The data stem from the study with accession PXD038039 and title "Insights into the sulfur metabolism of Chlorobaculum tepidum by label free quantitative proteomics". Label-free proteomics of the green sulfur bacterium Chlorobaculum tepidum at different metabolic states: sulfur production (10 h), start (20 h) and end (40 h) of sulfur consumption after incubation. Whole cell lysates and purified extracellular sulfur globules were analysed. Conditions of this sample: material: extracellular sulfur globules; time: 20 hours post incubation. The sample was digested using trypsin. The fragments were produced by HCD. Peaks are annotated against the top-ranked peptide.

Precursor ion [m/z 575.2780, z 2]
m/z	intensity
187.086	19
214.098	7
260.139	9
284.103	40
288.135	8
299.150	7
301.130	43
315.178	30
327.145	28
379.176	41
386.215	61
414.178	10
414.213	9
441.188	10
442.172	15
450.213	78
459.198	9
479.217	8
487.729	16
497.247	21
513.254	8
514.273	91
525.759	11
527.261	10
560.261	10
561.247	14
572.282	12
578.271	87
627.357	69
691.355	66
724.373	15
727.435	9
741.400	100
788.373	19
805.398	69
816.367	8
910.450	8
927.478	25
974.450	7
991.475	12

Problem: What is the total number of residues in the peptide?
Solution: Residues: 10.

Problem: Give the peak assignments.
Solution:
mz,ion
260.139,internal TW-CO
288.135,internal TW
301.130,internal WN
315.178,y_3-CH4SO
327.145,b_3-H2O
379.176,y_3
386.215,y_4-CH4SO
414.213,internal WNL
441.188,b_4-H2O
442.172,b_4-NH3
450.213,y_4
459.198,b_4
487.729,y_8-NH3 2+
514.273,y_5-CH4SO
561.247,y_5-NH3
572.282,b_5
578.271,y_5
627.357,y_6-CH4SO
691.355,y_6
741.400,y_7-CH4SO
788.373,y_7-NH3
805.398,y_7
927.478,y_8-CH4SO
974.450,y_8-NH3
991.475,y_8

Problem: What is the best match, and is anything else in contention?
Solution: GTWNLQAGM(ox)R (prob. 0.99)

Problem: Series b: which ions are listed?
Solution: b4 and b5.

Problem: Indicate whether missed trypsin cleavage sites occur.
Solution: The peptide contains none.

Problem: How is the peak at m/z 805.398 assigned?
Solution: m/z 805.398 is due to y_7, that is, the last 7 residues (NLQAGMR), charge 1+.

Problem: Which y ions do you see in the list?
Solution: y3, y4, y5, y6, y7 and y8.